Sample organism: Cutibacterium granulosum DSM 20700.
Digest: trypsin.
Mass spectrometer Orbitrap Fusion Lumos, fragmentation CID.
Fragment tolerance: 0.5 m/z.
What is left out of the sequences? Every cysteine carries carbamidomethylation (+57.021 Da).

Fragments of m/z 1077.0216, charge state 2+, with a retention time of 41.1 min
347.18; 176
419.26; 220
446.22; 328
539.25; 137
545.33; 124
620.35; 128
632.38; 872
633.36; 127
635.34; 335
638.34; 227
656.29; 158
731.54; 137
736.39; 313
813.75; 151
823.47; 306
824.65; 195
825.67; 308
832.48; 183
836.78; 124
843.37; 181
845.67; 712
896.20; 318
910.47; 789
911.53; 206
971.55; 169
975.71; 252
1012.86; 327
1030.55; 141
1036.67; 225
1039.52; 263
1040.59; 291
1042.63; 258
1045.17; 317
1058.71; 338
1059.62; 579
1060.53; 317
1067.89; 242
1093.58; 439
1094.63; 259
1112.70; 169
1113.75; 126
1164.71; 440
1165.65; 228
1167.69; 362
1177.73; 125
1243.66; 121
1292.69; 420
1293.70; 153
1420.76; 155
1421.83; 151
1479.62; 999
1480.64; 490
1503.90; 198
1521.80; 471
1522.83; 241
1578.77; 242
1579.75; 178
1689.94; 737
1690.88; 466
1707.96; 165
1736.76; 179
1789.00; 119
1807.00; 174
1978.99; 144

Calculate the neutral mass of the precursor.
Result 2152.029 Da; calc: (m/z − 1.00728) × 2.

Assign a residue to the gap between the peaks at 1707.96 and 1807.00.
It works out to 99.04, which fits valine (V) (residue mass 99.07).

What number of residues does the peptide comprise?
Length: 22 residues.

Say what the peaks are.
y(3) 347.18
y(4) or b(5)-H2O 446.22
y(5) 545.33
y(6) or b(7) 632.38
y(7) 731.54
y(8) 832.48
b(9)-H2O 843.37
y(17)++ 845.67
y(18)++ 896.20
b(10)-H2O 971.55
y(10) 1036.67
y(21)-H2O++ 1039.52
b(11)-H2O 1042.63
precursor-H2O++ 1067.89
y(11) 1093.58
y(11) isotope 1094.63
y(12) 1164.71
y(12) isotope 1165.65
y(13) 1292.69
y(13) isotope 1293.70
y(14) 1420.76
y(14) isotope 1421.83
y(15) 1521.80
y(15) isotope 1522.83
y(17) 1689.94
y(17) isotope 1690.88
b(18) 1707.96
b(19)-H2O 1789.00
b(19) 1807.00
b(21) 1978.99

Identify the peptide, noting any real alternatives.
GSAFTPATQQAGGM[+15.9949]TVSVVGDR
How sure: 99%

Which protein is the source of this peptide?
precorrin-2 dehydrogenase (H641_08812, U1GAG4), residues 385 to 406 (other genes whose proteins hold it: 1).

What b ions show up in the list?
b18, b19 and b21.

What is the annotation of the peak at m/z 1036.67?
Ion y(10) is the peak at m/z 1036.67: the last 10 residues (GMTVSVVGDR), charge 1+.